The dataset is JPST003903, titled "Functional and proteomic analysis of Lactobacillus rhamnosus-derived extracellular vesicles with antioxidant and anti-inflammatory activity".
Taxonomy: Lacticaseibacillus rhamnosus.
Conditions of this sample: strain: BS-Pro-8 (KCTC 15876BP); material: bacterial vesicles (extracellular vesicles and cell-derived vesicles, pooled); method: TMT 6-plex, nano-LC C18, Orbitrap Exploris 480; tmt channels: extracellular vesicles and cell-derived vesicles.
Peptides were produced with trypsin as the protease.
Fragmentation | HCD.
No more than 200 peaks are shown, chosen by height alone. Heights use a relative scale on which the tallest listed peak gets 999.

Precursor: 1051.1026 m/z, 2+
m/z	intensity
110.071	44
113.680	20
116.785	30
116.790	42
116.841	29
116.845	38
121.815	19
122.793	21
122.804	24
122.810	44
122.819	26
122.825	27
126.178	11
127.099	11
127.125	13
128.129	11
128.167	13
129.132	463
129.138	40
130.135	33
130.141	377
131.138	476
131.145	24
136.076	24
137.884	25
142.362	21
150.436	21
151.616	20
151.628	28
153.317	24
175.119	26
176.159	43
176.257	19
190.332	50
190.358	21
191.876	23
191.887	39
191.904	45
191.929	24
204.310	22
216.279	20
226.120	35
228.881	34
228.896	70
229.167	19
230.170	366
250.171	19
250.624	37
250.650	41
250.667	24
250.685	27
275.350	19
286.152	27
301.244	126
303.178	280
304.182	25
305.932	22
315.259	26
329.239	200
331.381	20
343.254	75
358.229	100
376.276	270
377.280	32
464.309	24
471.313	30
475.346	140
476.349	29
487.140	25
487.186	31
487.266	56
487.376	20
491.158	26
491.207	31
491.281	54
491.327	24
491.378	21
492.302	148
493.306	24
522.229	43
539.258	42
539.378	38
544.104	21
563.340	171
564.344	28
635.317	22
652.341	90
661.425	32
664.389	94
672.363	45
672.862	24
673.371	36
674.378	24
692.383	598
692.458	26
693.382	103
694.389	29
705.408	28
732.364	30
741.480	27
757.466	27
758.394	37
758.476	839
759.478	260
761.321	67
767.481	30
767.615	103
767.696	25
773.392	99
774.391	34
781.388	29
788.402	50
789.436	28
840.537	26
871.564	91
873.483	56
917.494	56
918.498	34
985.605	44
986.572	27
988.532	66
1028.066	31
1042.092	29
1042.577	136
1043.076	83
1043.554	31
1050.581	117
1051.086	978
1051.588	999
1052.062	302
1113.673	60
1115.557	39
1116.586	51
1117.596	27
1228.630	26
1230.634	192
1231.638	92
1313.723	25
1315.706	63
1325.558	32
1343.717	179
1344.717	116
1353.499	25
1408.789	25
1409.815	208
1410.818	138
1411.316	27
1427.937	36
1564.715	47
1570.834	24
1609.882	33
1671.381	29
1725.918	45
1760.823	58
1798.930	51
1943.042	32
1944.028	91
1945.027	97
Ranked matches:
1. (tmt)-VYAEPQAQNIPWVK(tmt)	0.99
Calculated mass: 2100.1774 Da
Precursor error: +6.3 ppm
Intensity explained: 53%
Cleavages seen: 13 of 13
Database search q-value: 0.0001
Protein match: Glyceraldehyde-3-phosphate dehydrogenase (gap, A0A0E3CRJ7)
Location: 78-91
Protein's organism: Lacticaseibacillus rhamnosus
Precursor neutral mass: 2100.191 Da
Labelled peaks:
m/z 376.276: y1
m/z 475.346: y2
m/z 661.425: y3
m/z 758.476: y4
m/z 871.564: y5
m/z 985.605: y6
m/z 1113.673: y7
m/z 1409.815: y10
m/z 705.408: y10^2+
m/z 1609.882: y12
m/z 329.239: b1
m/z 492.302: b2
m/z 563.340: b3
m/z 692.383: b4
m/z 789.436: b5
m/z 917.494: b6
m/z 988.532: b7
m/z 1116.586: b8
m/z 1230.634: b9
m/z 1343.717: b10
m/z 1725.918: b13
m/z 301.244: a1
m/z 464.309: a2
m/z 664.389: a4
m/z 1042.092: precursor-H2O^2+
m/z 1042.577: precursor-NH3^2+
m/z 226.120: int PQ
m/z 539.258: int PQAQN
m/z 652.341: int PQAQNI
m/z 136.076: Imm-Y
m/z 230.170: whole tag
m/z 127.125: tag reporter
m/z 128.129: tag reporter
m/z 129.132: tag reporter
m/z 129.138: tag reporter
m/z 130.135: tag reporter
m/z 130.141: tag reporter
m/z 131.138: tag reporter
m/z 131.145: tag reporter
m/z 377.280: y1 isotope
m/z 476.349: y2 isotope
m/z 493.306: b2 isotope
m/z 564.344: b3 isotope
m/z 693.382: b4 isotope
m/z 694.389: b4 2nd isotope
m/z 759.478: y4 isotope
m/z 918.498: b6 isotope
m/z 1043.076: precursor-NH3^2+ isotope
m/z 1117.596: b8 isotope
m/z 1231.638: b9 isotope
m/z 1344.717: b10 isotope
m/z 1410.818: y10 isotope